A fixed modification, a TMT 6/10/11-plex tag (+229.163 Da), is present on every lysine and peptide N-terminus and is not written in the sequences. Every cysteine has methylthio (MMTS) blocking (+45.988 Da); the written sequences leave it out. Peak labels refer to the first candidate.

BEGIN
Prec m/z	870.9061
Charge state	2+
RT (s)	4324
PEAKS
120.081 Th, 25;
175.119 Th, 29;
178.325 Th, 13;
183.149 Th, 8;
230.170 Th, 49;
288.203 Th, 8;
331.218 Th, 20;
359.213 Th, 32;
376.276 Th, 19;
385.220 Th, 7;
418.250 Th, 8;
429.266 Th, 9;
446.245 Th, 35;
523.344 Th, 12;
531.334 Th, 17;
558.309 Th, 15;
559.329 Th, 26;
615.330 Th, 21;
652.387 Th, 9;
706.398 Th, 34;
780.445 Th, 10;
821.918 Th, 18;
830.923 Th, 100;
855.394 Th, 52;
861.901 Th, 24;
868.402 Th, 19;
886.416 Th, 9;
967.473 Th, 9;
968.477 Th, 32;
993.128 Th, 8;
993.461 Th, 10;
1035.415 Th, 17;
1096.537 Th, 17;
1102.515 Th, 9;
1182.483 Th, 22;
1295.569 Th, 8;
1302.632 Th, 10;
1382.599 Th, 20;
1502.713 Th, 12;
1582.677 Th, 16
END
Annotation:
- 120.08: F immonium
- 175.12: y1
- 230.17: intact tag
- 288.20: y2
- 331.22: a1
- 359.21: b1
- 385.22: y3-NH3
- 418.25: a2
- 446.25: b2
- 531.33: a3
- 559.33: b3
- 706.40: b4
- 821.92: parent-H3PO4++
- 855.39: b5
- 861.90: parent-H2O++
- 886.42: y6
- 968.48: b6
- 1035.42: y7
- 1096.54: b7
- 1182.48: y8
- 1295.57: y9
- 1382.60: y10
Candidate: ESIFCIQY[+79.9663]NIR
Est. probability: 0.99
Modifications: phosphorylation on Y8 | Chemical formula: C71[13C]4H119N17[15N]O23PS2 | Monoisotopic mass: 1739.7979 Da | Matched intensity: 62% | Bonds covered: 9 of 10 | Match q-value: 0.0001

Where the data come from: The sample originates from Mus musculus. Sample conditions: strain: C57BL/6J; material: quadriceps muscle; extract: TiO2 phosphopeptide enrichment (acetyl-lysine flow-through); sex: male; mixed groups: young, aged, aged + Corylin, pooled reference. The proteins underwent trypsin digestion. MS instrument: Orbitrap Fusion Lumos.